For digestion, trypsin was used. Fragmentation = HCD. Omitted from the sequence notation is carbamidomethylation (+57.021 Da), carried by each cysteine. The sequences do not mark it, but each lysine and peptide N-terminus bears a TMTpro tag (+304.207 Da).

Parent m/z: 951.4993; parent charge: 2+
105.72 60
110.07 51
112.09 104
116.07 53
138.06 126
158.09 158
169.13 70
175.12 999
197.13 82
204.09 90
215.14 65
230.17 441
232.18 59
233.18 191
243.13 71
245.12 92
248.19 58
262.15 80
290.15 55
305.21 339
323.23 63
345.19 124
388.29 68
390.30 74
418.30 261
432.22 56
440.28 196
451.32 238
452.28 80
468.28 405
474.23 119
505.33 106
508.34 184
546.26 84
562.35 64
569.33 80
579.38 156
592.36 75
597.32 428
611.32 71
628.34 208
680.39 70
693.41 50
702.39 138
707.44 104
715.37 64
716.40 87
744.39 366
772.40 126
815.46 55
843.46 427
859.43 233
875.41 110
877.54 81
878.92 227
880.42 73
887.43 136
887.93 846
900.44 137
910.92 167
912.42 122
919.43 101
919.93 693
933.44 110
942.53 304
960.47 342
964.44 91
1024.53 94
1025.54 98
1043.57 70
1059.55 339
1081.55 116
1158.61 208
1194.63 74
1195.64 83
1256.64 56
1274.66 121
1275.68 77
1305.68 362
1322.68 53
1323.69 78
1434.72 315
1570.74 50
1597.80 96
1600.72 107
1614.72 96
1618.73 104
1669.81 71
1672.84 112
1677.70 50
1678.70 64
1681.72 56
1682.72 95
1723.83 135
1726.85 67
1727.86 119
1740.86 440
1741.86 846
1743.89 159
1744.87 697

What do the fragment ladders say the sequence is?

The precursor ion at m/z 951.4993 carries charge 2+, so its neutral mass is 1900.984 Da.

y series, C-terminal end first, starting from the mass of water plus a proton (19.018):
y1 175.12: +156.10 = R
y2 290.15: +115.03 = D
y4 432.22: +142.07 = perhaps A + A
y6 628.34: +196.12 = perhaps P + V (order unknown)
y7 715.37: +87.03 = S
y8 772.40: +57.03 = G
y9 859.43: +87.03 = S
y10 960.47: +101.04 = T
y11 1059.55: +99.08 = V
y12 1158.61: +99.06 = V
y13 1305.68: +147.07 = F
y14 1434.72: +129.04 = E
Whole peptide (MH+) minus the last y ion: 467.27 = Y with the terminal +304.21

b ions, from the N-terminus, starting at a proton (1.007):
b1 468.28: +467.27 = Y with the terminal +304.21
b2 597.32: +129.04 = E
b3 744.39: +147.07 = F
b4 843.46: +99.07 = V
b5 942.53: +99.07 = V
b6 1043.57: +101.04 = T
b(n) 1274.66: +231.09 = an unread stretch

Result: YEFVVTSGS[196.12][142.07]DR, incomplete where a mass is shown.

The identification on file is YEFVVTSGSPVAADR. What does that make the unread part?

PV weighs 196.121, for the gap of 196.12.
AA weighs 142.074, for the gap of 142.07.
Calculated mass 1900.986 Da; observed 1900.984 Da.

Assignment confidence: very strong
Fragment assignments:
175.12  y1
290.15  y2
432.22  y4
628.34  y6
715.37  y7
772.40  y8
859.43  y9
960.47  y10
1059.55  y11
1158.61  y12
1305.68  y13
1434.72  y14
468.28  b1
597.32  b2
744.39  b3
843.46  b4
942.53  b5
1043.57  b6
1274.66  b9
158.09  y1-NH3
611.32  y6-NH3
1256.64  b9-H2O
440.28  a1
569.33  a2
716.40  a3
815.46  a4
112.09  Imm-R-NH3
305.21  intact tag